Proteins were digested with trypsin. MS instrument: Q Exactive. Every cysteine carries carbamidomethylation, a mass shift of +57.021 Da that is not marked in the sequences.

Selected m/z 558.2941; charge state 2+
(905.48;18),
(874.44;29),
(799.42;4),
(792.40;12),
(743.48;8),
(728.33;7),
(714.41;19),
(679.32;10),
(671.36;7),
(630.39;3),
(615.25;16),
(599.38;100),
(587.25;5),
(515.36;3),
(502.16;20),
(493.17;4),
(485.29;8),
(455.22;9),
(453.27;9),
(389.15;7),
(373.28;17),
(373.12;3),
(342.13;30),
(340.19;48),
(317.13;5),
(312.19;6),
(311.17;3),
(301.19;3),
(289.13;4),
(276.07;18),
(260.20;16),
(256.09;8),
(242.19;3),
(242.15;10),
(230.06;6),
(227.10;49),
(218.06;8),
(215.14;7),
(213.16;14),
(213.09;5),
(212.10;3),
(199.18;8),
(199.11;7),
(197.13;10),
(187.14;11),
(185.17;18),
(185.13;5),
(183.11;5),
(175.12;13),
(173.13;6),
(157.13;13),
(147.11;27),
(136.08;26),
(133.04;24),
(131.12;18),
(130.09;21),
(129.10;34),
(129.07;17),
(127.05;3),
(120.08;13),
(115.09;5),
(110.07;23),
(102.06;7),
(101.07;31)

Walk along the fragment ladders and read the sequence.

Precursor neutral mass is 1114.574 Da (m/z 558.2941, charge state 2+).

For the y series, read from the C-terminus and start from water plus a proton (19.018):
y1 147.11: +128.09 = K
y2 260.20: +113.09 = L/I
y3 373.28: +113.08 = L/I
y5 599.38: +226.10 = a gap, perhaps E + P
y6 714.41: +115.03 = D
y7 874.44: +160.03 = C(+57.02)
Between the last y ion and the whole peptide (MH+): 241.14 = a gap, perhaps L/I + Q

b ions in order from the N-terminus, measured from a proton (1.007):
b 129.07: +128.06 = a gap, perhaps Q, or A + G
b 242.15: +113.08 = L/I

Together the steps give <128.06>LCD<226.10>LLK, with each open stretch written as its mass. Mass does not tell L from I, so L stands for either.

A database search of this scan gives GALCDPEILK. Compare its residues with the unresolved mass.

The gap of 128.06 is GA, calculated 128.059.
The gap of 226.10 is PE, calculated 226.095.
The peptide's calculated mass is 1114.569 Da.

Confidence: confident, 99%
Labelled peaks: 101.07 = a2 | 102.06 = immonium E | 129.07 = b2 | 129.10 = y1-H2O | 130.09 = y1-NH3 | 133.04 = immonium C(cam) | 147.11 = y1 | 242.15 = b3 | 242.19 = y2-H2O | 260.20 = y2 | 340.19 = internal-PEI | 342.13 = internal-DPE | 373.12 = internal-CDP | 373.28 = y3 | 389.15 = internal-LCD | 453.27 = internal-PEIL | 455.22 = internal-DPEI | 502.16 = internal-CDPE | 599.38 = y5 | 714.41 = y6 | 874.44 = y7